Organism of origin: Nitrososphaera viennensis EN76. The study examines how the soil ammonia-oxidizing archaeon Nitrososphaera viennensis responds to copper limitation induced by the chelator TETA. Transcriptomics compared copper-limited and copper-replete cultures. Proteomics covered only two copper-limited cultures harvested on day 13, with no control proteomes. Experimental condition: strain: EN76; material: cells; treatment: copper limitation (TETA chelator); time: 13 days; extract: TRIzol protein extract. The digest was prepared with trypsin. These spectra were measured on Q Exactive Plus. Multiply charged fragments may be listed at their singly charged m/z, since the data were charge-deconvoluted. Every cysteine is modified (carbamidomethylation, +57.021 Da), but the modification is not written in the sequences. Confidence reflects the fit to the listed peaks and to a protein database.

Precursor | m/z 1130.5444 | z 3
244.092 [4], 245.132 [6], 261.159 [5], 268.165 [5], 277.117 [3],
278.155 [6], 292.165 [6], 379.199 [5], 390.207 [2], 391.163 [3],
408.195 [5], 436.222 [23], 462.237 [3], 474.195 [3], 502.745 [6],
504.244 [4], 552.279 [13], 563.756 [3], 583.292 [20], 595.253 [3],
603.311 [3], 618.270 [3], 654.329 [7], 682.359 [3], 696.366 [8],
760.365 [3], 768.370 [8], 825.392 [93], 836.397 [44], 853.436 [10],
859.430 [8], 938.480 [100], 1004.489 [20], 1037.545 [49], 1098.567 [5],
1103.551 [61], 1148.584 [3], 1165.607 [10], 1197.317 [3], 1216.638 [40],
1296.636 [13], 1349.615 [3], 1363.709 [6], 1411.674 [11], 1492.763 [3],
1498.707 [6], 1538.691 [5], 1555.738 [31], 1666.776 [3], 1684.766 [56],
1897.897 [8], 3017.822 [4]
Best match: LMYKGDQPAVLFENVEGSDMQVLGNAFGTMK (prob. 0.99)
Formula: C149H233N37O47S3
Calculated mass: 3388.6142 Da
Source protein: Putative 3-octaprenyl-4-hydroxybenzoate carboxy-lyase (ubiD, A0A060HGZ2)
Protein's organism: Nitrososphaera viennensis
Order not shown by the fragments: L1-M2, K4-Q7, P8-A9, N14-V15, M30-K31
Annotated peaks: y2 +MK at 278.155, y3 +T at 379.199, y4 +G at 436.222, y5 +F at 583.292, y6 +A at 654.329, y7 +N at 768.370, y8 +G at 825.392, y9 +L at 938.480, y10 +V at 1037.545, y11 +Q at 1165.607, y12 +M at 1296.636, y13 +D at 1411.674, y14 +S at 1498.707, y15 +G at 1555.738, y16 +E at 1684.766, y18 +NV at 1897.897, b2 +LM at 245.132, b3 +Y at 408.195, b7 at 836.397, b9 +PA at 1004.489, b9^2 at 502.745, b10 +V at 1103.551, b10^2 at 552.279, b11 +L at 1216.638, b12 +F at 1363.709, b12^2 at 682.359, b13 +E at 1492.763, b15^2 +NV at 853.436, y11-NH3 at 1148.584, y15-NH3 at 1538.691, y16-H2O at 1666.776, internal-DQ at 244.092, internal-LF at 261.159, internal-PAV at 268.165, internal-FE at 277.117, internal-YK at 292.165, internal-FEN at 391.163, internal-LFEN at 504.244